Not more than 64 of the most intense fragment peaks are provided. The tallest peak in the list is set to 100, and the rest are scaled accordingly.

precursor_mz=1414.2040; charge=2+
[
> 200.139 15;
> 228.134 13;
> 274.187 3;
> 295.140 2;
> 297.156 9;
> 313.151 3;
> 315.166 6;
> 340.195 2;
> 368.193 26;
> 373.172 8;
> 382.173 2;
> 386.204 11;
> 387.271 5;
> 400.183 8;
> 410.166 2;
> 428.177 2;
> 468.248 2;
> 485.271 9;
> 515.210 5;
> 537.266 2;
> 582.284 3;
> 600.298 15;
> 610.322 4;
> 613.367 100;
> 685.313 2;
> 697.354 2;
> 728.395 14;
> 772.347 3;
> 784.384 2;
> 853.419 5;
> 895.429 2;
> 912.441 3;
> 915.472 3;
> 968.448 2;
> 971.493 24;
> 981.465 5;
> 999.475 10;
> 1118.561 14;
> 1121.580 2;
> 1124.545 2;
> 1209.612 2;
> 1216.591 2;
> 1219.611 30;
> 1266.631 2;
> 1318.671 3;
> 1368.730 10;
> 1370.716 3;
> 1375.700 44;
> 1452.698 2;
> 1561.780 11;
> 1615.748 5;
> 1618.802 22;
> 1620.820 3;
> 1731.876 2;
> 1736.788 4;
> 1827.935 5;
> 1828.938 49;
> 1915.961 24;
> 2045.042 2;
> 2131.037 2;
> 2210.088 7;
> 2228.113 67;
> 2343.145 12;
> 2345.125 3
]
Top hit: (cam)-GISAVDPSQSPLGWGVTFGWDPELVR
P(correct): 70%
Fragment matches:
[
> 200.139 15 [a(2)+];
> 228.134 13 [b(2)+];
> 274.187 3 [y(2)+];
> 295.140 2 [internal-PSQ-H2O];
> 297.156 9 [b(3)-H2O+];
> 313.151 3 [internal-PSQ];
> 315.166 6 [b(3)+];
> 340.195 2 [?];
> 368.193 26 [b(4)-H2O+];
> 373.172 8 [internal-SAVD];
> 382.173 2 [?];
> 386.204 11 [b(4)+];
> 387.271 5 [y(3)+];
> 400.183 8 [internal-PSQS];
> 410.166 2 [?];
> 428.177 2 [internal-DPSQ];
> 468.248 2 [?];
> 485.271 9 [b(5)+];
> 515.210 5 [?];
> 537.266 2 [?];
> 582.284 3 [b(6)-H2O+];
> 600.298 15 [b(6)+];
> 610.322 4 [internal-PSQSPL];
> 613.367 100 [y(5)+];
> 685.313 2 [?];
> 697.354 2 [b(7)+];
> 728.395 14 [y(6)+];
> 772.347 3 [?];
> 784.384 2 [b(8)+];
> 853.419 5 [?];
> 895.429 2 [?];
> 912.441 3 [b(9)+];
> 915.472 3 [?];
> 968.448 2 [?];
> 971.493 24 [y(8)+];
> 981.465 5 [b(10)-H2O+];
> 999.475 10 [b(10)+];
> 1118.561 14 [y(9)+];
> 1121.580 2 [?];
> 1124.545 2 [?];
> 1209.612 2 [b(12)+];
> 1216.591 2 [?];
> 1219.611 30 [y(10)+];
> 1266.631 2 [b(13)+];
> 1318.671 3 [y(11)+];
> 1368.730 10 [?];
> 1370.716 3 [?];
> 1375.700 44 [y(12)+];
> 1452.698 2 [?];
> 1561.780 11 [y(13)+];
> 1615.748 5 [?];
> 1618.802 22 [y(14)+];
> 1620.820 3 [?];
> 1731.876 2 [y(15)+];
> 1736.788 4 [?];
> 1827.935 5 [?];
> 1828.938 49 [y(16)+];
> 1915.961 24 [y(17)+];
> 2045.042 2 [?];
> 2131.037 2 [?];
> 2210.088 7 [y(20)-H2O+];
> 2228.113 67 [y(20)+];
> 2343.145 12 [y(21)+];
> 2345.125 3 [?]
]

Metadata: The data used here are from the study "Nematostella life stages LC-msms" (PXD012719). Sample organism: Nematostella vectensis. Proteolysis: trypsin. The instrument was Q Exactive. Note that fragments of known charge are reported as if singly charged.